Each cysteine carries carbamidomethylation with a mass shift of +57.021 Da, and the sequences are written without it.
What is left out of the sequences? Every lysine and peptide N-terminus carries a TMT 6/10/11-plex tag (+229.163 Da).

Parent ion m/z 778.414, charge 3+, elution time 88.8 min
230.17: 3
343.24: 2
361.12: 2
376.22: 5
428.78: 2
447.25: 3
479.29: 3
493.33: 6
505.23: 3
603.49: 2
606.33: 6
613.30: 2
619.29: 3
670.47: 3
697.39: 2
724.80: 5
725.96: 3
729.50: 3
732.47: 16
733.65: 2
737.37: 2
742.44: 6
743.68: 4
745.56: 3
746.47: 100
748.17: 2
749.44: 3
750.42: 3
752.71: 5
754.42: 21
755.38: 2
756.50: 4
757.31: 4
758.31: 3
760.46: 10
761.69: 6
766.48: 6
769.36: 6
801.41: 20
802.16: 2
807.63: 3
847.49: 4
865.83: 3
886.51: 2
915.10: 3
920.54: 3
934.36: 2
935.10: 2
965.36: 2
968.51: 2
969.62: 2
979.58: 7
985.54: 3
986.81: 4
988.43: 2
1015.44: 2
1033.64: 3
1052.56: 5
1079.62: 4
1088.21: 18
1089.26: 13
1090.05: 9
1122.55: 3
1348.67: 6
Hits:
1. MIERPEPEFQDLNEK, 99%
Formula: C97[13C]8H167N23[15N]2O32S | Explained intensity: 23% | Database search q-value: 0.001 | Protein: Programmed cell death protein 10 (PDCD10, Q9BUL8) | Species: Homo sapiens | Order taken from the database: I2-E3, R4-E6, P7-E8, F9-Q10
Ion assignments: y1 376.22, y2 505.23, y3 619.29, y4 732.47, y5 847.49, y7 1122.55, y9 1348.67, b1 361.12, b3 603.49, b6 985.54, b8++ 606.33, b11++ 801.41, b13++ 915.10, b14++ 979.58, b4-NH3 742.44, b6-NH3 968.51, y4 isotope 733.65

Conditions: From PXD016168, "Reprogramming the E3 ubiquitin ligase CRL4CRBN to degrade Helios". The sample was prepared from Homo sapiens. Sample conditions: run type: fraction series; strain: Jurkat; material: cells; health: T-cell acute lymphoblastic leukemia cell line; time: 4 hours; tmt channels: vehicle (DMSO) x3, ALV1 1 µM, ALV2 1 µM; fraction: 3. Cleavage enzyme: trypsin. Spectra were recorded on Orbitrap Fusion Lumos using CID fragmentation. Fragment m/z values are accurate only to about 0.5.